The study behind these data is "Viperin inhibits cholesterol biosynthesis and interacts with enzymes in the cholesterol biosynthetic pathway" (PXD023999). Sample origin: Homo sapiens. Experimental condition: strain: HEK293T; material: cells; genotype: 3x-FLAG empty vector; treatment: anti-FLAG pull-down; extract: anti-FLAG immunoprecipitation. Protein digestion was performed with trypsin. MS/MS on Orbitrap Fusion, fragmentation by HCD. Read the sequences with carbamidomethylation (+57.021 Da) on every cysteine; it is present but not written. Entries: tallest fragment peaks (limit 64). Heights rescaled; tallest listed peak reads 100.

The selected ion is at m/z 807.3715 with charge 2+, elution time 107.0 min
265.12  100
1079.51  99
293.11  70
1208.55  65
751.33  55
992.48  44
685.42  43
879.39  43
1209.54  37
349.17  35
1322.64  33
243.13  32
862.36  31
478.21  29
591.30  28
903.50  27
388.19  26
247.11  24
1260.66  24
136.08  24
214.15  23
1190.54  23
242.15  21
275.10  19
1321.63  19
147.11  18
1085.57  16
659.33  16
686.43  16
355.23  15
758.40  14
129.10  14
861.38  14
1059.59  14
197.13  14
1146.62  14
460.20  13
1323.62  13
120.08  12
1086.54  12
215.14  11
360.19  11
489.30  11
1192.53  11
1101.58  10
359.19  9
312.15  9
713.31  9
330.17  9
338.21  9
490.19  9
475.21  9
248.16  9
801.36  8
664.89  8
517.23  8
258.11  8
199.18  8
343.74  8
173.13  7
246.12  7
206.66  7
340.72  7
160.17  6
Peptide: EYLESLQCLESDK (0.99)
Modified residues: only the fixed ones
Molecular formula: C68H108N16O27S
Backbone bonds with an ion: 10 of 12
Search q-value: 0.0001
Precursor neutral mass: 1612.728 Da
Order not shown by the fragments: E1-Y2, S11-D12
Peaks accounted for: y1 147.11; y3 349.17; y4 478.21; y5 591.30; y6 751.33; y7 879.39; y8 992.48; y9 1079.51; y10 1208.55; y11 1321.63; b2 293.11; y1-H2O 129.10; y4-H2O 460.20; y7-H2O 861.38; y7-NH3 862.36; y10-H2O 1190.54; b2-H2O 275.10; b3-H2O 388.19; b4-H2O 517.23; a2 265.12; int(LQ-CO) 214.15; int(LE-CO) 215.14; int(LQ) 242.15; int(LE) 243.13; int(LES-H2O) 312.15; int(LES) 330.17; int(CLES) 490.19; imm. Y 136.08